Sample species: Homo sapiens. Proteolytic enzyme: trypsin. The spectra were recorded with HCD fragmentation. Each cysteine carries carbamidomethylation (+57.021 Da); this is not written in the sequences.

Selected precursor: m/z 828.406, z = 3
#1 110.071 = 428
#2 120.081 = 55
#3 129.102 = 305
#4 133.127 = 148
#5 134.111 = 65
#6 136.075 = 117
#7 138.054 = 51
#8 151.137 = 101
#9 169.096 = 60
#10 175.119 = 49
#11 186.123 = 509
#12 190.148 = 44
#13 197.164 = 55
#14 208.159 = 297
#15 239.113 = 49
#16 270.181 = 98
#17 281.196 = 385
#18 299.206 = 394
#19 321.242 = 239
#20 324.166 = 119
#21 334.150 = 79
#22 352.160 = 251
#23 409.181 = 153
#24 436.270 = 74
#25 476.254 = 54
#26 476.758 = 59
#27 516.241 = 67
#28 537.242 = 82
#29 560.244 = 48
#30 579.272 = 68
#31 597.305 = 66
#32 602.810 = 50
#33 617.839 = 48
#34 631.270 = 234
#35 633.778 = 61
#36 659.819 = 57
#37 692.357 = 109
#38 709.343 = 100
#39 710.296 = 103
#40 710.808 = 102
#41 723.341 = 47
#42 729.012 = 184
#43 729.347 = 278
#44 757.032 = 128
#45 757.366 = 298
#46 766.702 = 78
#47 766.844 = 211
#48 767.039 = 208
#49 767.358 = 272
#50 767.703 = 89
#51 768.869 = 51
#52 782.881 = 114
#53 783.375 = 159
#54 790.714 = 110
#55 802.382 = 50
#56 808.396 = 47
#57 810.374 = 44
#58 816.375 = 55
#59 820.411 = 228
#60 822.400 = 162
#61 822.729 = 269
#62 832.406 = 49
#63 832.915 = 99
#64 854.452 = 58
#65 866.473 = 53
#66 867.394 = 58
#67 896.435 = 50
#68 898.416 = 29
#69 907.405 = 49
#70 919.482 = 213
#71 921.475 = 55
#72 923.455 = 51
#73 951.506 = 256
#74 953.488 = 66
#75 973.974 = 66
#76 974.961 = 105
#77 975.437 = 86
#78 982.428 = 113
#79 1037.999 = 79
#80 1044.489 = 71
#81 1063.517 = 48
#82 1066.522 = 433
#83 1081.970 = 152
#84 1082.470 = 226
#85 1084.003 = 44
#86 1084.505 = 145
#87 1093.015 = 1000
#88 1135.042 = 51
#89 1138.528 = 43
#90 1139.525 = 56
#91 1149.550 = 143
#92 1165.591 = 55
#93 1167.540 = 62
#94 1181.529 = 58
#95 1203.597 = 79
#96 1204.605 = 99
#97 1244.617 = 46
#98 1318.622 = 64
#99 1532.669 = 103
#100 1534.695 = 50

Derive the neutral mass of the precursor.
2482.196 Da, where the mass equals 3 times (m/z − 1.00728).

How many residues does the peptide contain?
Length: 21 residues.

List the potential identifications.
  GKLPGQERPSDDHFVQIMCIR: probable

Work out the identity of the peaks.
[(1093.015, "y(18) 2+"), (186.123, "b(2)"), (110.071, "imm H"), (299.206, "b(3)"), (281.196, "b(3)-H2O"), (729.347, "y(18) 3+ isotope"), (822.729, "precursor-NH3 3+"), (820.411, "y(6)"), (919.482, "y(7)"), (767.039, "y(19) 3+ isotope"), (729.012, "y(18) 3+"), (822.400, "precursor-H2O 3+"), (1084.505, "y(18)-NH3 2+"), (1149.550, "y(19) 2+"), (782.881, "b(14) 2+"), (692.357, "y(5)"), (709.343, "b(13) 2+"), (1204.605, "y(20)-H2O 2+"), (1203.597, "y(9)"), (766.702, "y(19) 3+"), (1044.489, "y(17) 2+"), (579.272, "y(4)"), (1318.622, "y(10)"), (169.096, "b(2)-NH3"), (659.819, "y(10) 2+"), (1165.591, "b(11)"), (120.081, "imm F"), (866.473, "b(8)"), (896.435, "b(16) 2+"), (832.406, "b(15) 2+"), (175.119, "y(1)"), (1084.003, "y(18)-H2O 2+")]